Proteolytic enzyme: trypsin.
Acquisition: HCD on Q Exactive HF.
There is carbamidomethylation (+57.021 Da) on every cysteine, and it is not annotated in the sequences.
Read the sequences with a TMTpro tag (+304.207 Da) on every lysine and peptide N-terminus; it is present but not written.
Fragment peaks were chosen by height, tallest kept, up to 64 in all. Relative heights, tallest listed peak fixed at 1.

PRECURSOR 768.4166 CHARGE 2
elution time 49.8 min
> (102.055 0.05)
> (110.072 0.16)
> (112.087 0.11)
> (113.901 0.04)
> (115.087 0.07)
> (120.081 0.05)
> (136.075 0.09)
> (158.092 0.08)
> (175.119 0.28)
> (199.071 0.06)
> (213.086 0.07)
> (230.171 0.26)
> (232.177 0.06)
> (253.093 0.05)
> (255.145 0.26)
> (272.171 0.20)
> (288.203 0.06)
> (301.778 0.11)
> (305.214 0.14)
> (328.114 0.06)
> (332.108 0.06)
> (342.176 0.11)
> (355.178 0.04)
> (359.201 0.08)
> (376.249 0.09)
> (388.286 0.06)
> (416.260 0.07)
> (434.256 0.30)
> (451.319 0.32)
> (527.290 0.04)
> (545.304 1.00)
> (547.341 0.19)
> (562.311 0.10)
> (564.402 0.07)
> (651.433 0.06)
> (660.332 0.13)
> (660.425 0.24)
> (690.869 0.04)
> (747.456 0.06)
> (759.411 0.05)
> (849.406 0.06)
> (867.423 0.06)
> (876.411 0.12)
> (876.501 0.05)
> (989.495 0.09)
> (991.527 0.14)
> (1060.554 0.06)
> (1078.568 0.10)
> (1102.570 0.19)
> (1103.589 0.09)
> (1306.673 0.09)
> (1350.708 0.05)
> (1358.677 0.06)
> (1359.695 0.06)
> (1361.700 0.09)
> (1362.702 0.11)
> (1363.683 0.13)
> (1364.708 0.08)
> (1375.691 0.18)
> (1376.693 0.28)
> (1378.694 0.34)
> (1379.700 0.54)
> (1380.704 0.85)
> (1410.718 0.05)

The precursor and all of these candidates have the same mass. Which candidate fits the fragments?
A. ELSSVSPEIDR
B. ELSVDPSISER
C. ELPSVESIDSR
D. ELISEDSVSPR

Option D, ELISEDSVSPR. The matched b and y ions number 6 for A, 6 for B, 6 for C and 16 for D.

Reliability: 99%
Identified fragments:
mz,ion
102.055,imm E
112.087,imm R-NH3
158.092,y1-NH3
175.119,y1
255.145,y2-NH3
272.171,y2
305.214,cleaved tag
332.108,int. SED
342.176,y3-NH3
359.201,y3
434.256,b1
527.290,y5-H2O
545.304,y5
547.341,b2
660.332,y6
660.425,b3
747.456,b4
759.411,p-H2O++
876.411,y8
876.501,b5
989.495,y9
991.527,b6
1060.554,b7-H2O
1078.568,b7
1102.570,y10
1361.700,b10
1362.702,b10 13C